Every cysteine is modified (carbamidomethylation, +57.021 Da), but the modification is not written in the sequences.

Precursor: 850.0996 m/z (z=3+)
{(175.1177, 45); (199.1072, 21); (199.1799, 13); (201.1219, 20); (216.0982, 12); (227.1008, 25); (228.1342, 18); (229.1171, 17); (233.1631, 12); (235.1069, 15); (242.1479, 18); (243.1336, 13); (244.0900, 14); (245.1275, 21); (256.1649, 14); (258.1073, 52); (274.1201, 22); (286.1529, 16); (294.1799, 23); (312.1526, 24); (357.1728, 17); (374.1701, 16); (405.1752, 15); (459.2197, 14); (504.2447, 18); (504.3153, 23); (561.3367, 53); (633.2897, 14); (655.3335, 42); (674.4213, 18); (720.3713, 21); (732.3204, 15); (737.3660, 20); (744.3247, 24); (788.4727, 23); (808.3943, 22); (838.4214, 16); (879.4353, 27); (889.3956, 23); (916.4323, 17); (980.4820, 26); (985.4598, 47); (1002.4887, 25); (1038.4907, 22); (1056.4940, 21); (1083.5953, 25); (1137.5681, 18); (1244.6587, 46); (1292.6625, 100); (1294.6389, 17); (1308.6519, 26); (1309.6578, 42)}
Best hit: [-17.0265]-QDIFQEQLAAIPEFM[+15.9949]NLGPLFK
Probability correct: 90%
Modifications: cyclisation to pyroglutamate on the N-terminus and oxidation on M15 | Molecular formula: C119H178N26O34S | Bond coverage: 7 of 21 | Organism: Mus musculus
Fragment annotation:
294.1799  y2 +FK
504.3153  y4 +PL
561.3367  y5 +G
674.4213  y6 +L
1308.6519  y11
985.4598  b8
1056.4940  b9 +A
1244.6587  y11-CH4SO
1038.4907  b9-H2O
312.1526  a3
256.1649  int(LAA)
374.1701  int(PEF)
405.1752  int(FQE)
504.2447  int(DIFQ)
1309.6578  y11 13C

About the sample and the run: Organism: Mus musculus. The sample: treatment: proximity labeling with Lamp1 bait. Enzymatic digestion was performed using trypsin. The mass spectrometer used was Q Exactive, with HCD as the fragmentation method.